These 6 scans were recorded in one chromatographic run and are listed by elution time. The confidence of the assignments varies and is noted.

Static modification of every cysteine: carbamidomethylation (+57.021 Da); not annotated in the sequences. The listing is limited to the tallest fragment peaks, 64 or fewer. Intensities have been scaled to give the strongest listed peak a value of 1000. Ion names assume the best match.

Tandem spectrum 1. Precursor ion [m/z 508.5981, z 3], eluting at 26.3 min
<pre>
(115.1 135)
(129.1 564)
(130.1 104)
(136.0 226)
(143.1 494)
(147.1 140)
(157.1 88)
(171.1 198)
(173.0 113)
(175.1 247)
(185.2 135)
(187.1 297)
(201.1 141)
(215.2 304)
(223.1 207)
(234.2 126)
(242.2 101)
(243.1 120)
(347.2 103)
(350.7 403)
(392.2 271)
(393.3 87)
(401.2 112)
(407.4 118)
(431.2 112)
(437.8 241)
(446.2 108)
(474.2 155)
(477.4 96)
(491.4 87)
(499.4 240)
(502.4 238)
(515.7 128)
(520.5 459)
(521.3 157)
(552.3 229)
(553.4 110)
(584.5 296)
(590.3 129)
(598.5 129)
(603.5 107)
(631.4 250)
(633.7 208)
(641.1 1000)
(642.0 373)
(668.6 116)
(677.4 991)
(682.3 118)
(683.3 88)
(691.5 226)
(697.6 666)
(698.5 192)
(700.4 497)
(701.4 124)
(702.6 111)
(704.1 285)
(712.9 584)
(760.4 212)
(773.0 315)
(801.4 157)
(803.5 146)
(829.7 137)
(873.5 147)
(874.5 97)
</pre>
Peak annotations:
y1 +K	147.1
y2 +S	234.2
y4 +GT	392.2
y5 +V	491.4
y7 +RL	760.4
y8++ +N	437.8
y10++ +ND	552.3
y12++ +SY	677.4
y13++ +A	712.9
b2 +VA	171.1
y1-H2O	129.1
y5-NH3	474.2
a2	143.1
Y immonium	136.0
y4 M+1	393.3
Shortlist:
* VASYNDNRLVGTSK (confidence 0.99)

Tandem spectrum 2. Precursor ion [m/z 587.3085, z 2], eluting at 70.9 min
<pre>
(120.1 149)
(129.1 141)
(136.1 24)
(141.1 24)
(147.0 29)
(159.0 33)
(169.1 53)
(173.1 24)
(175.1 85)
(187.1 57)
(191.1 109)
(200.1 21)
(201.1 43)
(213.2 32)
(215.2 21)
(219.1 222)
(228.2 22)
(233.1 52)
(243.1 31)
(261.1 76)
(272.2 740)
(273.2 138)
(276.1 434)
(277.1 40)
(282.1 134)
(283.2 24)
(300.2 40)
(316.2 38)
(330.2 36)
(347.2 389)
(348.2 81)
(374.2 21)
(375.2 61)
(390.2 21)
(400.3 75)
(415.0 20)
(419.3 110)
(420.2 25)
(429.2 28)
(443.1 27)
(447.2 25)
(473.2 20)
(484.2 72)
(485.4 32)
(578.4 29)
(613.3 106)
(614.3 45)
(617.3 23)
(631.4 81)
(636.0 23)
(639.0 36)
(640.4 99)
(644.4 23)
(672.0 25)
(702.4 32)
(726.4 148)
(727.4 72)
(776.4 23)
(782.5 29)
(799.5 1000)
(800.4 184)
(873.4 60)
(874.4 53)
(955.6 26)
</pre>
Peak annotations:
y1 +R	175.1
y3 +ML	419.3
y5 +PD	631.4
y5++	316.2
y6 +A	702.4
y7 +P	799.5
y7++	400.3
y9 +GV	955.6
b2 +FA	219.1
b3 +G	276.1
b4 +V	375.2
b7 +PAP	640.4
y5-H2O	613.3
y7-NH3	782.5
b2-H2O	201.1
a2	191.1
a4	347.2
y3 M+1	420.2
y7 M+1	800.4
Shortlist:
* FAGVPAPDMLR (confidence 0.95)

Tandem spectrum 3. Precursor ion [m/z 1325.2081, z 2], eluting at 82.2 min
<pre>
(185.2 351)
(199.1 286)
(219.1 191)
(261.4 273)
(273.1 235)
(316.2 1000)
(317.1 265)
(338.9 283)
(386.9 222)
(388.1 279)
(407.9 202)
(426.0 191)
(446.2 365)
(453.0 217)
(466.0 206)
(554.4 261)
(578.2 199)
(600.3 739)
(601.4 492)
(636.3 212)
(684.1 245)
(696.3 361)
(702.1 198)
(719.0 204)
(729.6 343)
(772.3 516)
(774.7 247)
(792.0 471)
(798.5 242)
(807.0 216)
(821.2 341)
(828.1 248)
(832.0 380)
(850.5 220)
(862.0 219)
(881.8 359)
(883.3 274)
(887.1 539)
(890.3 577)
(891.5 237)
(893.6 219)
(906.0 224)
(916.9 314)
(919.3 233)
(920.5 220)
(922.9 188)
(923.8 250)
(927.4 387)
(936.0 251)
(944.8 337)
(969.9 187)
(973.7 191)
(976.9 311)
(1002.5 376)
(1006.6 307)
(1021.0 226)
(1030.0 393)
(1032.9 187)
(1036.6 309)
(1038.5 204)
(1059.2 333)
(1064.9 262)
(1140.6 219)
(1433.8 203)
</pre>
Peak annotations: none
Shortlist: no confident match

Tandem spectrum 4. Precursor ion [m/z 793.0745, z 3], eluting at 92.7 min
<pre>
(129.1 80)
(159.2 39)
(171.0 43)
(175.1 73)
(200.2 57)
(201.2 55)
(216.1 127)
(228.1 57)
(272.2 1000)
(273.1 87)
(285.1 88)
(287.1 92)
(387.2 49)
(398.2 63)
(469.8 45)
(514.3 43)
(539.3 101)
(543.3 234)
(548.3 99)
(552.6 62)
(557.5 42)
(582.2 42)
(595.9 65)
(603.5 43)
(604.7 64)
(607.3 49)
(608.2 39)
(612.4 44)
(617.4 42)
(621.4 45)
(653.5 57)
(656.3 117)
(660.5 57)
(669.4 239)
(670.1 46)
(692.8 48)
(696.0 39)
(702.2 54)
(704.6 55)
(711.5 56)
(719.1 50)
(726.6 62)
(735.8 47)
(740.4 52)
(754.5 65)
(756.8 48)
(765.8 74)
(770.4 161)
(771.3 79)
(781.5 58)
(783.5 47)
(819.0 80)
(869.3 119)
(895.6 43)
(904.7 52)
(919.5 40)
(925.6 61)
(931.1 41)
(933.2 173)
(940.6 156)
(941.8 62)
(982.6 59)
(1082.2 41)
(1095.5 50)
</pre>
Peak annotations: none
Shortlist: not identified

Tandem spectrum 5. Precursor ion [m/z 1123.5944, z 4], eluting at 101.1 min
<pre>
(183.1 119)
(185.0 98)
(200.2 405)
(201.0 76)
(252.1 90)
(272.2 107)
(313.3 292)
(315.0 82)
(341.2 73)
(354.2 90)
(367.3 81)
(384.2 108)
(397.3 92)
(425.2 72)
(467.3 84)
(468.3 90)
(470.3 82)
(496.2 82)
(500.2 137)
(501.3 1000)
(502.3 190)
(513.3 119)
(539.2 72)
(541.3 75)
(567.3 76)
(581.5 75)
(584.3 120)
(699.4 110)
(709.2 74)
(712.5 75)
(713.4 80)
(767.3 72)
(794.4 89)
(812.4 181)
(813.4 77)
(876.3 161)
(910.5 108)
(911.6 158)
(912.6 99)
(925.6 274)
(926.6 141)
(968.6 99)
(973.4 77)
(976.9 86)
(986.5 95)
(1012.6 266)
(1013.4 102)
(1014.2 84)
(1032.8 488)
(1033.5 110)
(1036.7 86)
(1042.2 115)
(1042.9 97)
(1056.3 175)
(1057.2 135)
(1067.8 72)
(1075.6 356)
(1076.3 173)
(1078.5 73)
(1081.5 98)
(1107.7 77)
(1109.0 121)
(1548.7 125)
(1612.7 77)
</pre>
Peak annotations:
y4	501.3
y8	925.6
y9 +S	1012.6
y12++ +WQV	713.4
y24+++	876.3
y27+++ +TVT	976.9
y29++ +PA	1548.7
y29+++	1032.8
y30+++ +A	1056.3
y31++ +G	1612.7
y31+++	1075.6
b2 +AQ	200.2
b3 +L	313.3
b4 +A	384.2
b5 +E	513.3
b6 +A	584.3
b7 +D	699.4
b8 +L	812.4
b9 +V	911.6
b10 +G	968.6
b11 +L	1081.5
b11++	541.3
y6-NH3	712.5
b2-NH3	183.1
b4-NH3	367.3
b5-NH3	496.2
b6-NH3	567.3
b8-H2O	794.4
y4 M+1	502.3
b8 M+1	813.4
b9 M+1	912.6
y8 M+1	926.6
y9 M+1	1013.4
Shortlist:
* AQLAEADLVGLSVGAPATVTPVGGDKSFKGEVWQVSPVIDPQTR via the M+1 peak (confidence 0.90)

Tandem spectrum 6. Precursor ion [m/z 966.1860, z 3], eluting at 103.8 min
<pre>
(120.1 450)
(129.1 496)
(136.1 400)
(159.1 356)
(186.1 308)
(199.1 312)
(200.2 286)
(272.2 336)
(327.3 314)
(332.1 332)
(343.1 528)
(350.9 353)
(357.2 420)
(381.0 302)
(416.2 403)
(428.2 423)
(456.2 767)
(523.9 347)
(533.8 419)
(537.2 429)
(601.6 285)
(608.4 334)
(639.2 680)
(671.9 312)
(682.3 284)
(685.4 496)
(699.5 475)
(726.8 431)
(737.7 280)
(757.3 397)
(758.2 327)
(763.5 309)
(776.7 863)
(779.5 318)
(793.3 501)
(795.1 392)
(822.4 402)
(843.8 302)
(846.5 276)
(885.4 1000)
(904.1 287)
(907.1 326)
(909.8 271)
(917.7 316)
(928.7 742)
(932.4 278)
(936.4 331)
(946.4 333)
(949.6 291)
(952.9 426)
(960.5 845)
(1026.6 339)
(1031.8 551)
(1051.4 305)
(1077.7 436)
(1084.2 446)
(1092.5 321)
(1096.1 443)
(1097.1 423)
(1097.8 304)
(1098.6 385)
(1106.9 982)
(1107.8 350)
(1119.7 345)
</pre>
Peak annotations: none
Shortlist: no reliable match

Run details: The study covers Rhizobium sp. Leaf68 and Sphingomonas sp. Leaf257. Two leaf commensal bacteria, Sphingomonas Leaf257 and Rhizobium Leaf68, were recovered from Arabidopsis phyllosphere after mono- or co-colonization and their proteomes compared. Growth on agar served as a reference to in planta conditions. The aim was to test whether co-occurrence shifts proteome allocation. Enzyme: trypsin. The peptide ions were fragmented by HCD; the mass spectrometer was Orbitrap Fusion. MS2 resolution: low (0.5 m/z tolerance).